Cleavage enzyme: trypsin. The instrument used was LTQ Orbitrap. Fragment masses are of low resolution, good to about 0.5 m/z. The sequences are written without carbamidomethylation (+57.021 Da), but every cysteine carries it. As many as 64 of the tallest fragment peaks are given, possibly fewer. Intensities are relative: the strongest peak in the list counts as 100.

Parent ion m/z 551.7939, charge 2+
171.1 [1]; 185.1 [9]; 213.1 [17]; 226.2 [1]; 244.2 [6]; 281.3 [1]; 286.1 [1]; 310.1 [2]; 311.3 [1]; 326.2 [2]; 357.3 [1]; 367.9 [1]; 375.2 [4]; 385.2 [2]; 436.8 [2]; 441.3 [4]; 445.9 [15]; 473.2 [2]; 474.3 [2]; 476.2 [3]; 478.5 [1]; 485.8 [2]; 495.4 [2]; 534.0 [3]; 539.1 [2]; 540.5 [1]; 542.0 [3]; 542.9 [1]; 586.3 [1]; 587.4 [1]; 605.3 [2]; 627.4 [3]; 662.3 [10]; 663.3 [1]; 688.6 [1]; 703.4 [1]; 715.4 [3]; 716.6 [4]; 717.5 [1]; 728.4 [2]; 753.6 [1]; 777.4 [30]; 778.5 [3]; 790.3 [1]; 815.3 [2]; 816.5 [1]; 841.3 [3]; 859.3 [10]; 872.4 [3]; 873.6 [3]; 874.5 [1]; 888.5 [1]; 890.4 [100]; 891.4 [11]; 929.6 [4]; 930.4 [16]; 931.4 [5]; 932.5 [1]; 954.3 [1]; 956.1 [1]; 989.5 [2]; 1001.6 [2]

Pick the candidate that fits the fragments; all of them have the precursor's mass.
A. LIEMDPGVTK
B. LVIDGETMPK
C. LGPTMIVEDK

LVIDGETMPK, listed as B. The matched b and y ions number 3 for A, 17 for B and 7 for C.

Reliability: high, 99%
Fragment assignments: 185.1 a2, 213.1 b2, 244.2 y2, 326.2 b3, 375.2 y3, 436.8 y8-H2O++, 441.3 b4, 445.9 y8++, 476.2 y4, 627.4 b6, 662.3 y6, 663.3 y6 13C, 728.4 b7, 777.4 y7, 778.5 y7 13C, 841.3 b8-H2O, 859.3 b8, 872.4 y8-H2O, 890.4 y8, 891.4 y8 13C